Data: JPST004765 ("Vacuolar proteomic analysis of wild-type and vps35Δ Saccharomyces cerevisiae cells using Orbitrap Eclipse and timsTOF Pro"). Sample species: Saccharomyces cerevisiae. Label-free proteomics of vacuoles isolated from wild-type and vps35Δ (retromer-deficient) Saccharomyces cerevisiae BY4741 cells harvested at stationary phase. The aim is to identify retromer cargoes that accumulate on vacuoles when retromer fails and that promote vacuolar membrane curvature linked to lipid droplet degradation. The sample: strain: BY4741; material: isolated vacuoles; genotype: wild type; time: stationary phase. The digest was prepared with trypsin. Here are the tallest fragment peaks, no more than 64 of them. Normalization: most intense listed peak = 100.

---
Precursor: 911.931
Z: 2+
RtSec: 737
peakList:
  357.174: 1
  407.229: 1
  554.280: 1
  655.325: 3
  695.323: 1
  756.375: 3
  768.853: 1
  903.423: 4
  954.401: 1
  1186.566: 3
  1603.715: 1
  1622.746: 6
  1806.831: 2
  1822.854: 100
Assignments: y4 (554.280), y5 +T (655.325), y6 +T (756.375), y10 (1186.566), y14 (1622.746), b9 (954.401), prec-NH3^2 (903.423), prec (1822.854)
Candidate: TVSFSDDTTLTTHQNR
ID confidence: highly likely, 90%
Other possibilities: none
Molecular formula: C75H119N23O30
Calculated mass: 1821.8493 Da
Share of listed intensity explained: 94%
Backbone bonds with an ion: 6 of 15
From protein: Glycosylphosphatidylinositol anchor biosynthesis protein 11 (GPI11, Q06636)
Position in protein: 14-29
Residues whose order the peaks leave open: T1-V2, S3-D6, D7-T9, H13-R16